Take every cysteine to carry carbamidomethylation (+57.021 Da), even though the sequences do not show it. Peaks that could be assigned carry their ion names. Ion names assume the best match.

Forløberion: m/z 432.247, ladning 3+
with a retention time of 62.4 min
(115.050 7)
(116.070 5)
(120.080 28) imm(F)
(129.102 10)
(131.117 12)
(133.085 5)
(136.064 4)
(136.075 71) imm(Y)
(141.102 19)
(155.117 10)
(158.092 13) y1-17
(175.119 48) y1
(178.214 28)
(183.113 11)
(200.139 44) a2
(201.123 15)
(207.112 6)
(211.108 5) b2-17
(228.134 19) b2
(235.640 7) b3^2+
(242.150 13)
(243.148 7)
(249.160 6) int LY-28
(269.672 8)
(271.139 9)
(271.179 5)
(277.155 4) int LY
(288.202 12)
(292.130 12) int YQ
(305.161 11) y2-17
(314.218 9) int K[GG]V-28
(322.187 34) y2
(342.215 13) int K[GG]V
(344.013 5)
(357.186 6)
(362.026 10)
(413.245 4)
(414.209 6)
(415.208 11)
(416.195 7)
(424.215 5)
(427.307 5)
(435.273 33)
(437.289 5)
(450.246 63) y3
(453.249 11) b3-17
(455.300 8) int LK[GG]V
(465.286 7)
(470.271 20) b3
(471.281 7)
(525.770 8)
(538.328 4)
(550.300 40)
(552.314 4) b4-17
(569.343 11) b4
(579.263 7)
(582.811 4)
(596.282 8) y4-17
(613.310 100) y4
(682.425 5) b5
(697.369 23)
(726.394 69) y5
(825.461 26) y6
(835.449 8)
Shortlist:
- NLK[GG]VLYQFR (high)
PTMs: a diglycine remnant of ubiquitin on K3
Calculated mass: 1293.7194 Da
Backbone bonds with an ion: 7 of 8
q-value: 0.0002
Source protein: DnaJ homolog subfamily C member 11 (DNAJC11, Q9NVH1)
Residues: 524-532
Organism: Homo sapiens
Residues whose order the peaks leave open: N1-L2

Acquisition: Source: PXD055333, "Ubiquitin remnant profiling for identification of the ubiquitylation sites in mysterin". Species sampled: Homo sapiens. Sample details: strain: HEK293T; material: cells; genotype: mysterin RING finger mutant (H4014N) overexpression; extract: K-ε-GG ubiquitin remnant peptide enrichment. Cleavage enzyme: trypsin. Spectra from Orbitrap Fusion Lumos, fragmentation method HCD.